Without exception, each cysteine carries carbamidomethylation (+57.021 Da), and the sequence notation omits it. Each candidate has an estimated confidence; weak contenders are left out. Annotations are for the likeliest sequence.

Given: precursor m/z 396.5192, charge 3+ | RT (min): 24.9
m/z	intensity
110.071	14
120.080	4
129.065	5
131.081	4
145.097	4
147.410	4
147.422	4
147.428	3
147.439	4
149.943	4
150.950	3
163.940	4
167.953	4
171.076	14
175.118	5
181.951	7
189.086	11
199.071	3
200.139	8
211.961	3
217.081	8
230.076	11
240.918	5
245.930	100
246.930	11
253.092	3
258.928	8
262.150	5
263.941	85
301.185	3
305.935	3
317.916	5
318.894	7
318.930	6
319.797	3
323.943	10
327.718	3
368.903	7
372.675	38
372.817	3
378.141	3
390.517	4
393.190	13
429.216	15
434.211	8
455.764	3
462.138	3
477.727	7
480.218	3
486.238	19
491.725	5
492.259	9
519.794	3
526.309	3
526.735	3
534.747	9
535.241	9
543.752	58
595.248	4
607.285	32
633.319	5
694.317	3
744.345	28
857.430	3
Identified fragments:
175.12: y1 +R
262.15: y2 +S
393.19: y3 +M
492.26: y4 +V
607.29: y5 +D
744.35: y6 +H
372.68: y6++
857.43: y7 +I
429.22: y7++
486.24: y8++ +N
543.75: y9++ +D
217.08: b2 +TD
477.73: y8-NH3++
534.75: y9-H2O++
535.24: y9-NH3++
199.07: b2-H2O
189.09: a2
390.52: p-H2O+++
230.08: int DN
253.09: int HD
480.22: int DNIH
110.07: immonium H
Proposed sequence: TDNIHDVMSR - very high, 99%
PTMs: none
Share of listed intensity explained: 45%
Cleavages seen: 9 of 9
Measured neutral mass: 1186.536 Da
Residues the ladder does not order: none

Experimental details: The sample: run type: standard. MS2 fragmentation method: HCD. No biological sample was used; the peptides were synthesised.